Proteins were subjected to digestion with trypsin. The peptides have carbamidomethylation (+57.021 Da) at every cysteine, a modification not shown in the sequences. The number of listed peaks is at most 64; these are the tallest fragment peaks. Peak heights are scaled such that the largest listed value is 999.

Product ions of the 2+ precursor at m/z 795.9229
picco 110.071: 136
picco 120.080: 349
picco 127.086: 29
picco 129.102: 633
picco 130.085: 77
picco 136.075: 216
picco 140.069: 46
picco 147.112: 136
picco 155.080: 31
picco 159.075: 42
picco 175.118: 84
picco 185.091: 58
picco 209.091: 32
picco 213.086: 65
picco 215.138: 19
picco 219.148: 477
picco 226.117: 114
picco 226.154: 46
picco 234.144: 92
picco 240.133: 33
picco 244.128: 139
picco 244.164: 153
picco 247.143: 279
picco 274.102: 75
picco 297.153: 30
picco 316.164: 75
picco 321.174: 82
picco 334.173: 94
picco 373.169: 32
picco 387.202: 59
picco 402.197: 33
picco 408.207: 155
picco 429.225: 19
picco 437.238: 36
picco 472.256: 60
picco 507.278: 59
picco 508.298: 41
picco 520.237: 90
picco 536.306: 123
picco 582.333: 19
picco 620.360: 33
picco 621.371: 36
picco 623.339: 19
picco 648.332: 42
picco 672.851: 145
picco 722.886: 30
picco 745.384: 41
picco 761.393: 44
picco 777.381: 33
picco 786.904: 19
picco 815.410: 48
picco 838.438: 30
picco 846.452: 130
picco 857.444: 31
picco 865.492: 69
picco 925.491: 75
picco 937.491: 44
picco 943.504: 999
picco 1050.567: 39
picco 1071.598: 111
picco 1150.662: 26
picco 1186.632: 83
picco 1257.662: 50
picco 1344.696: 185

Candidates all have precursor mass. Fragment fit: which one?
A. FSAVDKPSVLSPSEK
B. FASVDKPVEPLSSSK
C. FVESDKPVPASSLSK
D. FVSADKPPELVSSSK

FVSADKPPELVSSSK (D). Count of matched b and y ions: 10 for A, 13 for B, 6 for C and 20 for D.

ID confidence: confident, 99%
Fragment annotation: 120.080: immonium F | 129.102: y1-H2O+ | 130.085: y1-NH3+ | 147.112: y1+ | 159.075: int. SA | 219.148: a2+ | 226.154: int. KP | 234.144: y2+ | 244.128: int. DK | 247.143: b2+ | 274.102: int. SAD | 316.164: b3-H2O+ | 321.174: y3+ | 334.173: b3+ | 373.169: int. VSAD | 387.202: b4-H2O+ | 402.197: int. SADK | 408.207: y4+ | 437.238: int. PPEL | 472.256: y9++ | 507.278: y5+ | 520.237: b5+ | 536.306: y10++ | 620.360: y6+ | 623.339: int. PPELVS | 648.332: b6+ | 672.851: y13++ | 745.384: b7+ | 846.452: y8+ | 925.491: y9-H2O+ | 943.504: y9+ | 1071.598: y10+ | 1186.632: y11+ | 1257.662: y12+ | 1344.696: y13+